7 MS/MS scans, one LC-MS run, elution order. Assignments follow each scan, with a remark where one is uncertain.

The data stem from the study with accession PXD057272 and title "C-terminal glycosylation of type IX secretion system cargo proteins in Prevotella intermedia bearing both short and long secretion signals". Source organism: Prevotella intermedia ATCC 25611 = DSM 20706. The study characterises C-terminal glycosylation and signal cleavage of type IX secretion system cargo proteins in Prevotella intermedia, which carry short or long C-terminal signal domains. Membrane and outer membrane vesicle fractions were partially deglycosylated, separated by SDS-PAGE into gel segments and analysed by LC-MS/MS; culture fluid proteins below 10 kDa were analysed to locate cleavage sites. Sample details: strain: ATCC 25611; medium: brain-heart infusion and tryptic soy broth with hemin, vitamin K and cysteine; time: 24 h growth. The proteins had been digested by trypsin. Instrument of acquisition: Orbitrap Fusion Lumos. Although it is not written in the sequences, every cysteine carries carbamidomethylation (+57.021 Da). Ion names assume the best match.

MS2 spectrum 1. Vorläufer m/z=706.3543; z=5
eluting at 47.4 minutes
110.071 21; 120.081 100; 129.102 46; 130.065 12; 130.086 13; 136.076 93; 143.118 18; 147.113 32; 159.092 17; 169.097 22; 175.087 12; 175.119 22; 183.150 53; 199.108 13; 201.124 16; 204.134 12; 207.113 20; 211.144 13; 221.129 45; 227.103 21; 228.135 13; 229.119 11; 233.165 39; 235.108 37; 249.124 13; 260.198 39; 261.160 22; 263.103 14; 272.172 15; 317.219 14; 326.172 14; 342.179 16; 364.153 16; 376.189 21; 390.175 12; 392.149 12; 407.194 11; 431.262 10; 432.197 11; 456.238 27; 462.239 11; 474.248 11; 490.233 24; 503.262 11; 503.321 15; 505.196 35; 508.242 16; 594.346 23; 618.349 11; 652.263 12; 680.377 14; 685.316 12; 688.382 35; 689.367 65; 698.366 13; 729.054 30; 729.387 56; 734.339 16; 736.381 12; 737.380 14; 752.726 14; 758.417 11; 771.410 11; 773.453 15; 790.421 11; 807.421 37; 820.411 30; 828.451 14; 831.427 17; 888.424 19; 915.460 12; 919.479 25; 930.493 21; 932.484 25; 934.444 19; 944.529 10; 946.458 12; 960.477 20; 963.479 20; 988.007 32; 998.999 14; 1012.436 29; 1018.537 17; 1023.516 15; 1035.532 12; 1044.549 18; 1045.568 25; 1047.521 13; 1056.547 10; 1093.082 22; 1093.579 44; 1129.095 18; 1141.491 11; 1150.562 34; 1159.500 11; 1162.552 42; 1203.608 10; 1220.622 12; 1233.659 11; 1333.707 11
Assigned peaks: 110.071 is Imm-H | 120.081 is Imm-F | 129.102 is y1-H2O | 130.086 is y1-NH3 | 136.076 is Imm-Y | 147.113 is y1 | 159.092 is Imm-W | 207.113 is a2 | 235.108 is b2 | 260.198 is y2 | 326.172 is PID internal | 376.189 is DFI internal | 407.194 is b4 | 490.233 is b5-H2O | 503.321 is y4 | 505.196 is PEYD internal | 508.242 is b5 | 618.349 is y5 | 652.263 is PEYDF internal | 729.054 is y19^3+ | 729.387 is y19^3+ isotope | 734.339 is b7 | 752.726 is y20^3+ | 790.421 is y21^3+ | 820.411 is y7 | 828.451 is y14^2+ | 919.479 is y8 | 930.493 is y16^2+ | 988.007 is y17^2+ | 1012.436 is b9 | 1018.537 is y9 | 1035.532 is y18-H2O^2+ | 1044.549 is y18^2+ | 1093.082 is y19^2+ | 1093.579 is y19^2+ isotope | 1141.491 is b10-H2O | 1159.500 is b10 | 1203.608 is y10-NH3 | 1220.622 is y10 | 1333.707 is y11
Candidates, best first:
1. YAATTPEYDFIAPIDGFGHKLW(ox)VVSDDKDIK - more likely than not

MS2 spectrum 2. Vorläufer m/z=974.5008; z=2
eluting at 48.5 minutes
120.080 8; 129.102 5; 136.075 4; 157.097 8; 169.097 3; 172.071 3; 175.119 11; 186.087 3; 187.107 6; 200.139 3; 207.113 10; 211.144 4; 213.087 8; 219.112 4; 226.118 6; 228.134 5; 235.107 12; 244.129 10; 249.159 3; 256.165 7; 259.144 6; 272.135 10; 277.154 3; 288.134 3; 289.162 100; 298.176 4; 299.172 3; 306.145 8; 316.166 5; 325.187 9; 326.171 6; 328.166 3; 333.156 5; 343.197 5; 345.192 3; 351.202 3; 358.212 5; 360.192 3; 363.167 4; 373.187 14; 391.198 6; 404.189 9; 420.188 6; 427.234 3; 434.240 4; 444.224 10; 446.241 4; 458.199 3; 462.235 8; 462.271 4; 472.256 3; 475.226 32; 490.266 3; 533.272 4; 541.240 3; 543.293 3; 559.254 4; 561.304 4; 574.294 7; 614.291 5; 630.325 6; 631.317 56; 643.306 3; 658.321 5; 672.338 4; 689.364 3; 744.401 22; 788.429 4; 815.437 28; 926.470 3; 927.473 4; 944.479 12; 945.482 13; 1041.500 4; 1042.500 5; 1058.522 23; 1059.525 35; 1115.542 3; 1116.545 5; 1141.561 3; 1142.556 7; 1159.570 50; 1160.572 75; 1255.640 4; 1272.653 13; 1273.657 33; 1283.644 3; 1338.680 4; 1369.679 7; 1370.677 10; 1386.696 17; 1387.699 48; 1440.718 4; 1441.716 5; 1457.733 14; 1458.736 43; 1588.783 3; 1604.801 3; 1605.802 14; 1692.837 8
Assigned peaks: 120.080 is Imm-F | 129.102 is a2 | 157.097 is b2 | 175.119 is y1 | 228.134 is GVA internal | 256.165 is b3 | 272.135 is y2-H2O | 288.134 is SFA-H2O internal | 299.172 is ANL internal | 306.145 is SFA internal | 325.187 is b4-H2O | 343.197 is b4 | 446.241 is FANL internal | 458.199 is y4-H2O | 472.256 is b5-H2O | 490.266 is b5 | 543.293 is b6-H2O | 561.304 is b6 | 614.291 is y6-H2O | 658.321 is b7-NH3 | 788.429 is b8 | 927.473 is y9-H2O | 945.482 is y9 | 1041.500 is y10-H2O | 1042.500 is y10-NH3 | 1059.525 is y10 | 1115.542 is b11-NH3 | 1142.556 is y11-H2O | 1160.572 is y11 | 1255.640 is y12-H2O | 1273.657 is y12 | 1369.679 is y13-H2O | 1370.677 is y13-NH3 | 1387.699 is y13 | 1440.718 is y14-H2O | 1441.716 is y14-NH3 | 1458.736 is y14 | 1588.783 is y15-NH3 | 1605.802 is y15 | 1692.837 is y16
Candidates, best first:
1. VGVSFANLTNEAIGVADDR - highly likely
Modifications: none
Precursor error: +8.9 ppm
Bond coverage: 10 of 18
Peptide ends: one end was not made by the enzyme

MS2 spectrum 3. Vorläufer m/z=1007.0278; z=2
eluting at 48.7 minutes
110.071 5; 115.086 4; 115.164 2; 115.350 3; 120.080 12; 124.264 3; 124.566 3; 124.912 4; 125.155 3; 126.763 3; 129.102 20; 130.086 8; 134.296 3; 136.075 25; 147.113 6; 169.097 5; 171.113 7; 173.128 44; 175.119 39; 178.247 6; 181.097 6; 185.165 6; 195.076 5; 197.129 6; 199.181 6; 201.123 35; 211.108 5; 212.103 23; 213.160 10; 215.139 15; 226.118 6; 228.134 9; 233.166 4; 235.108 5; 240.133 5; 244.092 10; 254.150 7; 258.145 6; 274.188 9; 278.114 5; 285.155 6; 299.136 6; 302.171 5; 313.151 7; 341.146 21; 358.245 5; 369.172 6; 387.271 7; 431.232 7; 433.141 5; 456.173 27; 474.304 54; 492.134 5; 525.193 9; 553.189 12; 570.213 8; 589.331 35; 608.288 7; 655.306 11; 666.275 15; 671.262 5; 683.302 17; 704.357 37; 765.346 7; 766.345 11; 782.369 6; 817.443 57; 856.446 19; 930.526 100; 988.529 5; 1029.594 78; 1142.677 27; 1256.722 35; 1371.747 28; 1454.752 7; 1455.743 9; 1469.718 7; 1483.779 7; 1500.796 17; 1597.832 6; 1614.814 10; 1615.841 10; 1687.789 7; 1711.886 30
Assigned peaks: 173.128 is a2 | 175.119 is y1 | 185.165 is LV-CO internal | 197.129 is IT-H2O internal | 201.123 is b2 | 212.103 is PN internal | 213.160 is LV internal | 215.139 is IT internal | 228.134 is NL internal | 244.092 is NE internal | 274.188 is y2 | 302.171 is b3 | 313.151 is TPN internal | 341.146 is PNE internal | 387.271 is y3 | 456.173 is PNED internal | 474.304 is y4 | 570.213 is PNEDN internal | 589.331 is y5 | 683.302 is PNEDNL internal | 704.357 is y6 | 817.443 is y7 | 856.446 is y15^2+ | 930.526 is y8 | 1029.594 is y9 | 1142.677 is y10 | 1256.722 is y11 | 1371.747 is y12 | 1500.796 is y13 | 1711.886 is y15
Candidates, best first:
1. SITPNEDNLVIIDDSIVR - almost certain
Modifications: none
Precursor error: -0.8 ppm
Bond coverage: 15 of 17
Peptide ends: one end was not made by the enzyme

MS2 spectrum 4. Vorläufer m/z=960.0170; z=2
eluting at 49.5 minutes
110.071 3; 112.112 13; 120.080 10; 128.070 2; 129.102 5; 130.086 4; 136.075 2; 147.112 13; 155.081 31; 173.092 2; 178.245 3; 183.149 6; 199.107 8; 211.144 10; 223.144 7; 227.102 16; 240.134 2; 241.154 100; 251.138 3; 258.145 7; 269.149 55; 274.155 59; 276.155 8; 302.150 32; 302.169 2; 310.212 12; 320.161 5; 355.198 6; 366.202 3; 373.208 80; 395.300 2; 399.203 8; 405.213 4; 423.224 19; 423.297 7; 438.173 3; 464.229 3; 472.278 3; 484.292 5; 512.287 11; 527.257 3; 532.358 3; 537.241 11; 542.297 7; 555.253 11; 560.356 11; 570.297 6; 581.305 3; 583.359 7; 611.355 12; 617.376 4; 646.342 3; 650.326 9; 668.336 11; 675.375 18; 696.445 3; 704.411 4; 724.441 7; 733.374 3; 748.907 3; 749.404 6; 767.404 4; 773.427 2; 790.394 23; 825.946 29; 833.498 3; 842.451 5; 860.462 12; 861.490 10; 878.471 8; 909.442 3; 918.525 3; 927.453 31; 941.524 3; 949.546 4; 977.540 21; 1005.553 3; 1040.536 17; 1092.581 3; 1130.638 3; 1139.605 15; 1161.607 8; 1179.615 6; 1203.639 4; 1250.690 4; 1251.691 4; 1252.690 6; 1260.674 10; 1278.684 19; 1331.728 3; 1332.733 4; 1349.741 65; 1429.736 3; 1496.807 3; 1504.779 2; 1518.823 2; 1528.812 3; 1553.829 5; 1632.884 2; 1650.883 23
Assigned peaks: 110.071 is Imm-H | 120.080 is Imm-F | 128.070 is a1 | 129.102 is y1-H2O | 130.086 is y1-NH3 | 147.112 is y1 | 155.081 is PG internal | 183.149 is LP-CO internal | 199.107 is PE-CO internal | 211.144 is LP internal | 227.102 is PE internal | 241.154 is a2 | 251.138 is b2-H2O | 258.145 is y2-H2O | 269.149 is b2 | 276.155 is y2 | 302.150 is PGF internal | 310.212 is PIV internal | 355.198 is y3-H2O | 366.202 is b3 | 373.208 is y3 | 399.203 is PGFP internal | 405.213 is b4-H2O | 423.224 is b4 | 423.297 is PIVL internal | 464.229 is y9^2+ | 472.278 is y4 | 512.287 is PGFPI internal | 542.297 is a5 | 560.356 is PIVLH internal | 570.297 is b5 | 611.355 is PGFPIV internal | 617.376 is PIVLHG internal | 646.342 is y6 | 675.375 is y13^2+ | 733.374 is y7 | 748.907 is y14^2+ | 749.404 is y14^2+ isotope | 790.394 is y8 | 825.946 is y16^2+ | 861.490 is b8-H2O | 909.442 is y9-H2O | 927.453 is y9 | 1040.536 is y10 | 1139.605 is y11 | 1252.690 is y12 | 1331.728 is y13-H2O | 1332.733 is y13-H2O isotope | 1349.741 is y13 | 1429.736 is b14-H2O | 1496.807 is y14 | 1528.812 is b15-H2O | 1553.829 is y15 | 1632.884 is y16-H2O | 1650.883 is y16
Candidates, best first:
1. (+26)-ELPGFPIVLHGSSSVPEK - highly likely
Modifications: an acetaldehyde adduct on the N-terminus
Precursor error: -0.3 ppm
Bond coverage: 15 of 17

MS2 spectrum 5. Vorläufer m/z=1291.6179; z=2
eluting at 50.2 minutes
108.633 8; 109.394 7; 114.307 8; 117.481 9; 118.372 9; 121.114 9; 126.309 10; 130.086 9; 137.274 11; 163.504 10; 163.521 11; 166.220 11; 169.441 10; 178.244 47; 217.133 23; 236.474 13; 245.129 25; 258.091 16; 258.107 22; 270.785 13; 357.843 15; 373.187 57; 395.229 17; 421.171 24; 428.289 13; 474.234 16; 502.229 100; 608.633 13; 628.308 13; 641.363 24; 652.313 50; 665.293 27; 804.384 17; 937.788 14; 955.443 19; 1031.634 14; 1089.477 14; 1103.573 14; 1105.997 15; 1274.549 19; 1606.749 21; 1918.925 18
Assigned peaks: 130.086 is y1-NH3 | 217.133 is a2 | 245.129 is b2 | 258.091 is PC internal | 258.107 is QE internal | 373.187 is b3 | 395.229 is y3 | 421.171 is QEY internal | 474.234 is a4 | 502.229 is b4 | 652.313 is y5 | 665.293 is b5 | 1606.749 is y14
Candidates, best first:
1. (+26)-FAQEYPTLPHVGAVCAYPCFTK - about even

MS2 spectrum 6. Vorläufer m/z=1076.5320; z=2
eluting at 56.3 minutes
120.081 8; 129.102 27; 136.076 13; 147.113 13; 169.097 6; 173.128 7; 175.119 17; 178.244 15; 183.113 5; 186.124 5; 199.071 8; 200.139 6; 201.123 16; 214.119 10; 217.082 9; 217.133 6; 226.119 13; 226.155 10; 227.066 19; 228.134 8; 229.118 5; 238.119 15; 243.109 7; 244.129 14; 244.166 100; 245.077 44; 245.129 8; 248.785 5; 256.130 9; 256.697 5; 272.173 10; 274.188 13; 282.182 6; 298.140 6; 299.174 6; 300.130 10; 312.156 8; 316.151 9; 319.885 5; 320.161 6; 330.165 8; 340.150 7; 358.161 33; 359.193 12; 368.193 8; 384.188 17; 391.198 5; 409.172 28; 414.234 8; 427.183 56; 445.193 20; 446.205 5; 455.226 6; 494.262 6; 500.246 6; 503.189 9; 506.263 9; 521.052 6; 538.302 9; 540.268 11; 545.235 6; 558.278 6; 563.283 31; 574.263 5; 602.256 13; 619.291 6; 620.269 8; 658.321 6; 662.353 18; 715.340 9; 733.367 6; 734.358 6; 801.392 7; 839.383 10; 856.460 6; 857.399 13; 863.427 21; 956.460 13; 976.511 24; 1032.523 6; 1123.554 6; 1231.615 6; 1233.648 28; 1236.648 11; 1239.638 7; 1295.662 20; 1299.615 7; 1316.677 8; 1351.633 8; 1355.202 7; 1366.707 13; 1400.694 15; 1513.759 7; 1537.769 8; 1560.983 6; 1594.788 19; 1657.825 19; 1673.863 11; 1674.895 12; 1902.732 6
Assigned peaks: 120.081 is Imm-F | 129.102 is y1-H2O | 136.076 is Imm-Y | 147.113 is y1 | 173.128 is LS-CO internal | 183.113 is LS-H2O internal | 186.124 is NV-CO internal | 201.123 is LS internal | 214.119 is NV internal | 217.082 is a2 | 226.155 is y2-H2O | 227.066 is b2-H2O | 228.134 is IGG internal | 229.118 is DL internal | 243.109 is GNA internal | 244.166 is y2 | 245.077 is b2 | 298.140 is DLS-H2O internal | 300.130 is GGNA internal | 316.151 is DLS internal | 320.161 is GYV internal | 330.165 is a3 | 340.150 is b3-H2O | 358.161 is b3 | 359.193 is y3 | 391.198 is AGYV internal | 414.234 is VLSN internal | 427.183 is b4-H2O | 445.193 is b4 | 506.263 is y4 | 540.268 is b5-H2O | 558.278 is b5 | 563.283 is y5 | 662.353 is y6 | 839.383 is b9-H2O | 857.399 is b9 | 863.427 is y8 | 976.511 is y9 | 1295.662 is y12 | 1366.707 is y13 | 1537.769 is y15 | 1594.788 is y16
Candidates, best first:
1. (ac)-SDLSIGGNAGYVLSNVGFDPK - highly likely
Modifications: acetylation on the N-terminus
Precursor error: +0.5 ppm
Bond coverage: 15 of 20

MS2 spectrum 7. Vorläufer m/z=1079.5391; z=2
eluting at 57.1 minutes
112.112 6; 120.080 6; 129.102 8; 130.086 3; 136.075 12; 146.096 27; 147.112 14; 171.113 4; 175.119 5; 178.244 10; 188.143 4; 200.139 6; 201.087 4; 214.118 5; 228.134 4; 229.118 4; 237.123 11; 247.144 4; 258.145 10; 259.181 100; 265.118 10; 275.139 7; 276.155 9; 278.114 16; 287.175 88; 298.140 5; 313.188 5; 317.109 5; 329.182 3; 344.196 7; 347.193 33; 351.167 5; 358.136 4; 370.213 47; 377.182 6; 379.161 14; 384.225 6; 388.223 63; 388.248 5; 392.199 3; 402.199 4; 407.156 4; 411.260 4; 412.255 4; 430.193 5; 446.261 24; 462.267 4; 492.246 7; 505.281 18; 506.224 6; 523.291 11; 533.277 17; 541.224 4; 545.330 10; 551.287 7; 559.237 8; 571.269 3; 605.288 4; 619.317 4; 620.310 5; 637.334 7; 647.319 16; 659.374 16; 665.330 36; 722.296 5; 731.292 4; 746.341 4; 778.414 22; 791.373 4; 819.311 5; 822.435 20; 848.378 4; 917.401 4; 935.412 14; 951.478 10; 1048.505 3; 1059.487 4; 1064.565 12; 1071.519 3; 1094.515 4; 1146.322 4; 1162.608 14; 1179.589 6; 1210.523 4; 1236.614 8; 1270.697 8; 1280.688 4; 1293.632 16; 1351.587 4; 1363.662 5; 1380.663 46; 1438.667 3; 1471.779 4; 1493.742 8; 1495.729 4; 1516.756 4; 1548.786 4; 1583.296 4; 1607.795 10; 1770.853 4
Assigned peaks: 112.112 is a1 | 120.080 is Imm-F | 129.102 is y1-H2O | 130.086 is y1-NH3 | 136.075 is Imm-Y | 147.112 is y1 | 171.113 is VA internal | 200.139 is NI-CO internal | 201.087 is AE internal | 214.118 is NV internal | 228.134 is NI internal | 229.118 is DI internal | 237.123 is TY-CO internal | 258.145 is y2-H2O | 259.181 is a2 | 265.118 is TY internal | 276.155 is y2 | 278.114 is YN internal | 287.175 is b2 | 313.188 is NVV internal | 317.109 is SGGD internal | 329.182 is y3-H2O | 347.193 is y3 | 370.213 is b3-H2O | 377.182 is YNV internal | 379.161 is TYN internal | 384.225 is NVVA internal | 388.223 is b3 | 407.156 is EYN internal | 446.261 is y4 | 492.246 is TYNI internal | 506.224 is EYNV internal | 523.291 is a4 | 533.277 is b4-H2O | 545.330 is y5 | 551.287 is b4 | 637.334 is a5 | 647.319 is y12^2+ | 659.374 is y6 | 665.330 is b5 | 778.414 is b6 | 822.435 is y7 | 951.478 is y8 | 1064.565 is y9 | 1094.515 is b10 | 1179.589 is y10 | 1236.614 is y11 | 1293.632 is y12 | 1380.663 is y13 | 1493.742 is y14 | 1607.795 is y15 | 1770.853 is y16
Candidates, best first:
1. (+26)-LFTYNISGGDIEYNVVAEK - highly likely
Modifications: an acetaldehyde adduct on the N-terminus
Precursor error: +0.3 ppm
Bond coverage: 17 of 18